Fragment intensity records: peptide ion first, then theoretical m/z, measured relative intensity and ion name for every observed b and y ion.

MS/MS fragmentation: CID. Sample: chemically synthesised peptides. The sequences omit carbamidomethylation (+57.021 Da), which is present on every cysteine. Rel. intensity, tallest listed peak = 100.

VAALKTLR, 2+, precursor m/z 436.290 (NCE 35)
171.113	21	b2
175.119	5	y1
242.150	31	b3
259.176	5	y4²⁺
288.203	4	y2
315.719	7	y5²⁺
351.237	100	y6²⁺
355.234	8	b4
386.756	84	y7²⁺
389.251	36	y3
483.329	2	b5
517.346	55	y4
584.377	2	b6
630.430	27	y5
697.461	2	b7
701.467	37	y6
772.504	5	y7

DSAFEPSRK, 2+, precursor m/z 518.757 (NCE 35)
203.066	2	b2
244.153	1	y4²⁺
274.103	10	b3
382.208	16	y6²⁺
390.246	3	y3
417.727	22	y7²⁺
421.172	9	b4
445.704	2	b8²⁺
461.243	70	y8²⁺
487.299	100	y4
550.214	9	b5
616.341	42	y5
763.410	27	y6
834.447	6	y7
890.400	7	b8

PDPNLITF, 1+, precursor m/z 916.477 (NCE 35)
424.183	6	b4
493.302	1	y4
537.267	34	b5
650.351	100	b6
704.398	39	y6
751.398	49	b7

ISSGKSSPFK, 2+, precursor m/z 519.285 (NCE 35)
201.123	9	b2
294.181	4	y2
345.177	2	b4
347.200	1	y6²⁺
372.698	1	b8²⁺
375.711	3	y7²⁺
391.234	8	y3
419.227	74	y8²⁺
446.232	4	b9²⁺
462.743	100	y9²⁺
473.272	3	b5
478.266	10	y4
560.304	3	b6
565.298	20	y5
647.336	6	b7
693.393	5	y6
744.389	4	b8
750.414	13	y7
837.446	37	y8
891.457	12	b9
924.479	13	y9

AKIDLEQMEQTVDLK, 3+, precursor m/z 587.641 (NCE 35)
200.139	9	b2
260.197	44	y2
288.174	2	y5²⁺
313.223	5	b3
335.692	4	b6²⁺
352.203	9	y6²⁺
375.224	45	y3
399.721	23	b7²⁺
416.724	12	y7²⁺
428.250	21	b4
465.242	19	b8²⁺
474.292	48	y4
482.244	27	y8²⁺
529.763	60	b9²⁺
541.334	35	b5
546.274	36	y9²⁺
575.340	100	y5
593.792	4	b10²⁺
610.795	17	y10²⁺
644.316	32	b11²⁺
667.337	12	y11²⁺
670.377	46	b6
693.850	20	b12²⁺
703.398	91	y6
724.851	7	y12²⁺
751.364	85	b13²⁺
781.393	23	y13²⁺
798.436	56	b7
807.906	28	b14²⁺
832.441	54	y7
845.440	1	y14²⁺
929.476	25	b8
963.482	26	y8
1058.519	12	b9
1091.540	2	y9
1186.577	2	b10